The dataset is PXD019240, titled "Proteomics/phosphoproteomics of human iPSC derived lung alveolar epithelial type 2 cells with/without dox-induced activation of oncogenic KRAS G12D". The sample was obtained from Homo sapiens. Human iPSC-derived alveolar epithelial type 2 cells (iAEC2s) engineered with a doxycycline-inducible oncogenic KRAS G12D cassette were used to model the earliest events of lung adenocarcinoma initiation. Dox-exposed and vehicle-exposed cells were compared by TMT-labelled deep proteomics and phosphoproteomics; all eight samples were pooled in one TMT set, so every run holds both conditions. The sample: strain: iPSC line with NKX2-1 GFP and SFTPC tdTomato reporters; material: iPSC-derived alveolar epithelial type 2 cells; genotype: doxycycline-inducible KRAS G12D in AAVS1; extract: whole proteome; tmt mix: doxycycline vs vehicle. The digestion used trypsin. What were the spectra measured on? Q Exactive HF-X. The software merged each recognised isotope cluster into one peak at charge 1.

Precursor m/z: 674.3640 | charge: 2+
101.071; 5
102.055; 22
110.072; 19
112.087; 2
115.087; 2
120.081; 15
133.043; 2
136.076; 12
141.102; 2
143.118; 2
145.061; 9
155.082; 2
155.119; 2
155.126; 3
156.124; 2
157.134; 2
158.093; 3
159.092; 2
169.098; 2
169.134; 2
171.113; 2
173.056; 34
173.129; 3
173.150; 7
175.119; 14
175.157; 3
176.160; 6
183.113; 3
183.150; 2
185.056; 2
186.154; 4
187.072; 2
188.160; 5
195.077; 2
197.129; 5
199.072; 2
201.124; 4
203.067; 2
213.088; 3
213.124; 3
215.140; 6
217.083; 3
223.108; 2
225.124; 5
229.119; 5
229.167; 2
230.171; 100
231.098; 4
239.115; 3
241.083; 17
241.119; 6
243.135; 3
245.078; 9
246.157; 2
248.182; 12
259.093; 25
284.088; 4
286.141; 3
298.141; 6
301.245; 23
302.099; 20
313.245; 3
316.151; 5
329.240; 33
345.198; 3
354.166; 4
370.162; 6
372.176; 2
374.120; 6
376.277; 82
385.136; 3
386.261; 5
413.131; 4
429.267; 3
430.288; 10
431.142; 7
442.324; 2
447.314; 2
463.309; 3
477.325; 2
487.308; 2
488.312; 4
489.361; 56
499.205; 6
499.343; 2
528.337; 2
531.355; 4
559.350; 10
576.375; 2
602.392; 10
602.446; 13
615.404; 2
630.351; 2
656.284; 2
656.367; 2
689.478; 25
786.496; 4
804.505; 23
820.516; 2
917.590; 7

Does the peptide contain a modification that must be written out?
Yes - a TMT 6/10/11-plex tag on K10.

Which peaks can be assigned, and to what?
mz,ion
376.277,y1 +K[TMT6plex]
489.361,y2 +I
602.446,y3 +L
689.478,y4 +S
804.505,y5 +D
917.590,y6 +L
173.056,b2 +GD
302.099,b3 +E
431.142,b4 +E
786.496,y5-H2O
284.088,b3-H2O
413.131,b4-H2O
145.061,a2
298.141,int. LDS-H2O
316.151,int. LDS
354.166,int. EEL-H2O
372.176,int. EEL
374.120,int. DEE
102.055,imm E
230.171,whole tag

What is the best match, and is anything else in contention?
GDEELDSLIK[TMT6plex]
Confidence: confident, 99%
Next best: none